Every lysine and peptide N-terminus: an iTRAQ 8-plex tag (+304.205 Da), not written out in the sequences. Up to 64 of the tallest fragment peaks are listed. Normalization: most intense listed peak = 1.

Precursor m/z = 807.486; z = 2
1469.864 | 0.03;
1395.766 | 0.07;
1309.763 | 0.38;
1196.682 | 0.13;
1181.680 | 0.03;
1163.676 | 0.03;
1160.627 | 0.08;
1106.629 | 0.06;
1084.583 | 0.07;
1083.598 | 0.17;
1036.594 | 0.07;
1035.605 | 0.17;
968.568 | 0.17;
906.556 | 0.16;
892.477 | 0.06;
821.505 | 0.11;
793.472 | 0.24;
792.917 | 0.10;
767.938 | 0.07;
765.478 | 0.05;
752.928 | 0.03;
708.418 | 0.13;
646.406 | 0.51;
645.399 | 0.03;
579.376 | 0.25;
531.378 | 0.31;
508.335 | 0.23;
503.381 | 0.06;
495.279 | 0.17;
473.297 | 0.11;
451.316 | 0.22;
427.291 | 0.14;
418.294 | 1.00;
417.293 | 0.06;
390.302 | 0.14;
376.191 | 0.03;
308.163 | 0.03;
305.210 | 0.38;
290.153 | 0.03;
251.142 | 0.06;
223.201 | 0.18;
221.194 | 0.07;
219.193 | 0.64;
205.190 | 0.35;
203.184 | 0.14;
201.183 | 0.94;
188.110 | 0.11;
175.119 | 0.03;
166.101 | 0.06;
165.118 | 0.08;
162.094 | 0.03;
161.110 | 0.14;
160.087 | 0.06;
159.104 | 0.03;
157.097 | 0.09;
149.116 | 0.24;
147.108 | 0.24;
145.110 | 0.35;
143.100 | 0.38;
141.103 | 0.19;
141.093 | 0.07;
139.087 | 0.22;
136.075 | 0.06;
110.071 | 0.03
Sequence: LIDFLEAGK
Estimated probability: 0.99
Alternative assignments: none
Molecular formula: C61[13C]14H124N16[15N]2O20
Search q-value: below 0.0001
Neutral mass: 1612.957 Da
Residues whose order the peaks leave open: none
Explained peaks: 451.32 [y1]; 508.34 [y2]; 579.38 [y3]; 708.42 [y4]; 821.51 [y5]; 968.57 [y6]; 1083.60 [y7]; 1196.68 [y8]; 418.29 [b1]; 531.38 [b2]; 646.41 [b3]; 793.47 [b4]; 906.56 [b5]; 1035.61 [b6]; 1106.63 [b7]; 390.30 [a1]; 503.38 [a2]; 765.48 [a4]; 305.21 [tag ion]

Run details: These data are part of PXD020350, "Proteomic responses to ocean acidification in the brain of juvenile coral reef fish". Sample: Acanthochromis polyacanthus. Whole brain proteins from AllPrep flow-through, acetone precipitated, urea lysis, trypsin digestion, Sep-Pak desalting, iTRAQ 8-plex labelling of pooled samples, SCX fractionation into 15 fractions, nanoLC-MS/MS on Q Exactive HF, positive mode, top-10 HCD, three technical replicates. Sample details: material: whole brain; time: juvenile, 5 weeks old; extract: protein, tryptic peptides, SCX fractionated; mixed channels: control and elevated CO2 (short-term, long-term, inter-generational) for sensitive and tolerant parental phenotypes. Protein cleavage by trypsin. The data come from Q Exactive HF.